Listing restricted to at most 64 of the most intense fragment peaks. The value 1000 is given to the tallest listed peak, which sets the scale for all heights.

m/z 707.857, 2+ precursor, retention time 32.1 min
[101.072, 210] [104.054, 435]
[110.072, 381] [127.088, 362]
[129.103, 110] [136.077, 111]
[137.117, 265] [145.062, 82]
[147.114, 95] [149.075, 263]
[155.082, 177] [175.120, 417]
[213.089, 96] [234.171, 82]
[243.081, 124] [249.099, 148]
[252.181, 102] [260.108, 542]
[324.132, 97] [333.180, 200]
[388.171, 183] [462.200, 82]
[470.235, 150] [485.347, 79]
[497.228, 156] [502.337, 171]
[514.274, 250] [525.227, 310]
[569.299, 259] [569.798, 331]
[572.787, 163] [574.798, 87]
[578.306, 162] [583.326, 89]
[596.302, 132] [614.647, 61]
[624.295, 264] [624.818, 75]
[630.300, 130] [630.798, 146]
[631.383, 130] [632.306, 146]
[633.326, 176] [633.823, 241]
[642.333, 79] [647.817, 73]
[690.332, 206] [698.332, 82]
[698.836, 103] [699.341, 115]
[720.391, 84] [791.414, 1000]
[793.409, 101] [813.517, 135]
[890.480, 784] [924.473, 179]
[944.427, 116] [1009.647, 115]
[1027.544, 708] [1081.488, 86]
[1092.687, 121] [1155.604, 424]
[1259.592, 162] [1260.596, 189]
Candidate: MQQHVC[+57.0215]ETIIR 99%
Mods: carbamidomethylation on C6; Calculated mass: 1413.6857 Da; Taxon: Homo sapiens; Precursor neutral mass: 1413.699 Da; Order not shown by the fragments: T8-I10
Peak labels: immonium Q (101.072), immonium M (104.054), immonium H (110.072), y1 (175.120), b2-NH3 (243.081), b2 (260.108), b3 (388.171), y4 (502.337), y8^2 (514.274), b4 (525.227), y9-H2O^2 (569.299), y9-NH3^2 (569.798), y9^2 (578.306), a5 (596.302), b5 (624.295), y5 (631.383), y10-H2O^2 (633.326), y10-NH3^2 (633.823), y10^2 (642.333), parent-NH3^2 (699.341), y6 (791.414), y7 (890.480), y8 (1027.544), y9 (1155.604)

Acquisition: Sample species: Homo sapiens. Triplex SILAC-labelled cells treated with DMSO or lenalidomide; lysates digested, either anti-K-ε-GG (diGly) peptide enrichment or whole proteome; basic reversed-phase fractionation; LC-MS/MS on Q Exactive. Experimental condition: extract: whole proteome; method: triplex SILAC (light/medium/heavy), basic reversed-phase fractionation, Q Exactive; silac mix: light DMSO, medium lenalidomide 1 uM, heavy lenalidomide 10 uM; fraction: 22. Protein digestion was performed with trypsin. Fragmentation technique: HCD.